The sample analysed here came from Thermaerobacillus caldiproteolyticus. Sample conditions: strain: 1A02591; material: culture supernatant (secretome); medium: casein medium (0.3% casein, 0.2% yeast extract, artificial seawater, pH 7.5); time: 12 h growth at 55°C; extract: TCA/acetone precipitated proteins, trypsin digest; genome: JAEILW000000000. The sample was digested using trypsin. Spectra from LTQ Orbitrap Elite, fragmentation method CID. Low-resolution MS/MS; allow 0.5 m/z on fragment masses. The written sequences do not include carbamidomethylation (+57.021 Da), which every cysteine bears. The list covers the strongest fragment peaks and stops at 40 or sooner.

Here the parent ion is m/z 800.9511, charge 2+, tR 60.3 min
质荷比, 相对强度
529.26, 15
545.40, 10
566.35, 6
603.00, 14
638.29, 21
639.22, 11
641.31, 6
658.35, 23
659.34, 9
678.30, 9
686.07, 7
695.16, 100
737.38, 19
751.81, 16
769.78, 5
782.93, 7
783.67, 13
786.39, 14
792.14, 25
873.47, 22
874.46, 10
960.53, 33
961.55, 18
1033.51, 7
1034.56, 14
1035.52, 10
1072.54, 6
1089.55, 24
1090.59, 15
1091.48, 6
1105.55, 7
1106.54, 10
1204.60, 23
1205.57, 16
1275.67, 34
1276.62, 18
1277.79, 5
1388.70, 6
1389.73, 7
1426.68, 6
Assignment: VLIADESSKEQLIR
Estimated probability: 99%
Mods: none
Molecular formula: C69H121N19O24
Monoisotopic mass: 1599.8832 Da
Mass error: +2.8 ppm
Intensity explained: 74%
Bonds covered: 10 of 13
Protein: Mannitol-1-phosphate 5-dehydrogenase (mtlD, A0A7V9Z8V6)
Precursor neutral mass: 1599.888 Da
Fragment annotation: 529.26 -> y4, 545.40 -> y9 2+, 603.00 -> y10 2+, 638.29 -> y11 2+, 658.35 -> y5, 659.34 -> y5 isotope, 686.07 -> y12-H2O 2+, 695.16 -> y12 2+, 786.39 -> y6, 792.14 -> parent-H2O 2+, 873.47 -> y7, 874.46 -> y7 isotope, 960.53 -> y8, 961.55 -> y8 isotope, 1089.55 -> y9, 1090.59 -> y9 isotope, 1204.60 -> y10, 1205.57 -> y10 isotope, 1275.67 -> y11, 1276.62 -> y11 isotope, 1388.70 -> y12, 1426.68 -> b13